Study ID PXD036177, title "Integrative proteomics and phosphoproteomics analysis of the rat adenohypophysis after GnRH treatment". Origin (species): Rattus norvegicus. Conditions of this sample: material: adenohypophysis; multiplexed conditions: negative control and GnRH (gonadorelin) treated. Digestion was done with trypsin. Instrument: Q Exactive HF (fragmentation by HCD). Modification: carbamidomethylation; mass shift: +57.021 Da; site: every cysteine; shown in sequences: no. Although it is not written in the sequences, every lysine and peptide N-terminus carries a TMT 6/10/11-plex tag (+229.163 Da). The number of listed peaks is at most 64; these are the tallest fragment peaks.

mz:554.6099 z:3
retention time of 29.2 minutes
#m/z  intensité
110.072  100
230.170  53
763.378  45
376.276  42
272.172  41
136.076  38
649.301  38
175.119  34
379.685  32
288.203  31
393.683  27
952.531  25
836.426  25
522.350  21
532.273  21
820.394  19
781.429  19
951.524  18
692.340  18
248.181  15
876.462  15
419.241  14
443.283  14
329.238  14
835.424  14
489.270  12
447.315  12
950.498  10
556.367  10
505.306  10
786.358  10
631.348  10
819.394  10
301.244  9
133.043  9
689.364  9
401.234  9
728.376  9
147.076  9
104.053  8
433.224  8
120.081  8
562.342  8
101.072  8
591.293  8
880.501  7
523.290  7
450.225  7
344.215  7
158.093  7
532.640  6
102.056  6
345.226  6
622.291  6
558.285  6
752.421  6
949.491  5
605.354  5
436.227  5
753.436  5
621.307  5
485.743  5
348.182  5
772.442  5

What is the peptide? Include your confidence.
CVCHLATGDMLR [98%]

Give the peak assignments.
immonium H = 110.072; cleaved tag = 230.170; y7+ = 763.378; b3+ = 649.301; y1+ = 175.119; y2+ = 288.203; b4++ = 393.683; y6+ = 692.340; y8+ = 876.462; y3+ = 419.241; b2+ = 489.270; b4+ = 786.358; immonium C(cam) = 133.043; y3-H2O+ = 401.234; immonium M = 104.053; y5+ = 591.293; b5++ = 450.225; y1-NH3+ = 158.093; b9++ = 622.291; a3+ = 621.307; b6++ = 485.743

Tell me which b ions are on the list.
b2, b3, b4, b5, b6 and b9.

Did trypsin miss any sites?
None.

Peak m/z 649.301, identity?
At m/z 649.301 the ion is b3+, which denotes the first 3 residues (CVC), charge 1+.